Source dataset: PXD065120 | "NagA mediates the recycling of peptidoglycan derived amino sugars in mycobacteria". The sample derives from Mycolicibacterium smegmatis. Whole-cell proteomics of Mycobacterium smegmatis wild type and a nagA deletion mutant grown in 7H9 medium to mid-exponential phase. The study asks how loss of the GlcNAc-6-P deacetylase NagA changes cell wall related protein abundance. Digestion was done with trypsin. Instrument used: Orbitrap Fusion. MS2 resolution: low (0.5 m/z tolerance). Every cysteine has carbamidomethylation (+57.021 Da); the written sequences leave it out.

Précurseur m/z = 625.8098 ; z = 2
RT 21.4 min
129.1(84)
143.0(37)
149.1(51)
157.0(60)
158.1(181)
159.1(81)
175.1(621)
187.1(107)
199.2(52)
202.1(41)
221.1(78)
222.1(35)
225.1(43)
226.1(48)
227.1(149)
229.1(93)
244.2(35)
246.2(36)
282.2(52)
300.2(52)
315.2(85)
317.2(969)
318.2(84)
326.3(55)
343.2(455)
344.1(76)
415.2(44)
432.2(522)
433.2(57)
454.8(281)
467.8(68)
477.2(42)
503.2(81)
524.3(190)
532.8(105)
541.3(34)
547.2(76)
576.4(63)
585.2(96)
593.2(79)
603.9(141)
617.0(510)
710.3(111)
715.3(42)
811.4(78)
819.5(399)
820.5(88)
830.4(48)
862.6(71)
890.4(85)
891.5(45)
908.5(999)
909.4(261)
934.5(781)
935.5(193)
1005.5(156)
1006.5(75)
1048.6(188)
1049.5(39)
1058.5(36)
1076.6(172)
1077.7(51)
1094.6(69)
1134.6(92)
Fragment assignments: y1 = 175.1, y2 = 246.2, y3 = 317.2, y4 = 432.2, y5 = 547.2, y6 = 710.3, y7 = 811.4, y8 = 908.5, y8(2+) = 454.8, y9(2+) = 532.8, y10(2+) = 576.4, b2 = 187.1, b3 = 343.2, b5 = 541.3, b7 = 819.5, b8 = 934.5, b9 = 1005.5, b9(2+) = 503.2, b10 = 1076.6, y1-H2O = 157.0, y1-NH3 = 158.1, y2-NH3 = 229.1, y3-NH3 = 300.2, y4-NH3 = 415.2, y8-H2O = 890.4, y10-NH3 = 1134.6, b3-NH3 = 326.3, b5-NH3 = 524.3, b10-H2O = 1058.5, a3 = 315.2, a10 = 1048.6, p-H2O(2+) = 617.0, y4 13C = 433.2, b7 13C = 820.5, y8 13C = 909.4, b8 13C = 935.5, b9 13C = 1006.5, b10 13C = 1077.7
Sequences that fit:
* VSRPTYDDAAR - almost certain, 99%
Modified residues: none; Chemical formula: C52H83N17O19; Monoisotopic mass: 1249.6051 Da; Precursor error: -0.1 ppm; Intensity explained: 83%; Cleavages seen: 10 of 10; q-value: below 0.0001; Order not shown by the fragments: none